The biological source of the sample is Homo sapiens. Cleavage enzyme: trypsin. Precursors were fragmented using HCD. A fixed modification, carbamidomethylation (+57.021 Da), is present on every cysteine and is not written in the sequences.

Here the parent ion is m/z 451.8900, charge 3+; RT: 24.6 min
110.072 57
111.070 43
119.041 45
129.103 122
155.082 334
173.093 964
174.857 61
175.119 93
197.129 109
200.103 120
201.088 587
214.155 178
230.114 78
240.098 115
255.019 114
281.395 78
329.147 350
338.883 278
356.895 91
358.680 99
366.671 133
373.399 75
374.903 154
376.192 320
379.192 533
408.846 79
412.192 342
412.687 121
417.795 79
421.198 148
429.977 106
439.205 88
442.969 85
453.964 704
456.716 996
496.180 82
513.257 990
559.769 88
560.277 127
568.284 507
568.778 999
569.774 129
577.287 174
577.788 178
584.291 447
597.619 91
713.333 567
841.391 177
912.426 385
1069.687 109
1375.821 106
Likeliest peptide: AEQLAQQ[+0.9840]AHSNR, probability 0.95
Mods: deamidation on Q7
Chemical formula: C54H88N20O21
Monoisotopic mass: 1352.6433 Da
Mass error: +3.6 ppm
Intensity explained: 65%
Bond coverage: 9 of 11
Organism: Homo sapiens
Neutral mass: 1352.648 Da
Assigned peaks:
110.072 57 Imm-H
111.070 43 n/a
119.041 45 n/a
129.103 122 n/a
155.082 334 n/a
173.093 964 a2
174.857 61 n/a
175.119 93 y1
197.129 109 n/a
200.103 120 int AQ
201.088 587 b2
214.155 178 n/a
230.114 78 n/a
240.098 115 n/a
255.019 114 n/a
281.395 78 n/a
329.147 350 b3
338.883 278 n/a
356.895 91 n/a
358.680 99 n/a
366.671 133 n/a
373.399 75 n/a
374.903 154 n/a
376.192 320 y3
379.192 533 n/a
408.846 79 n/a
412.192 342 y7-H2O²⁺
412.687 121 y7-NH3²⁺
417.795 79 n/a
421.198 148 y7²⁺
429.977 106 n/a
439.205 88 n/a
442.969 85 n/a
453.964 704 n/a
456.716 996 y8²⁺
496.180 82 n/a
513.257 990 b5
559.769 88 n/a
560.277 127 n/a
568.284 507 y10-H2O²⁺
568.778 999 y10-NH3²⁺
569.774 129 n/a
577.287 174 y10²⁺
577.788 178 y10²⁺ 13C
584.291 447 y5
597.619 91 n/a
713.333 567 y6
841.391 177 b8
912.426 385 y8
1069.687 109 n/a
1375.821 106 n/a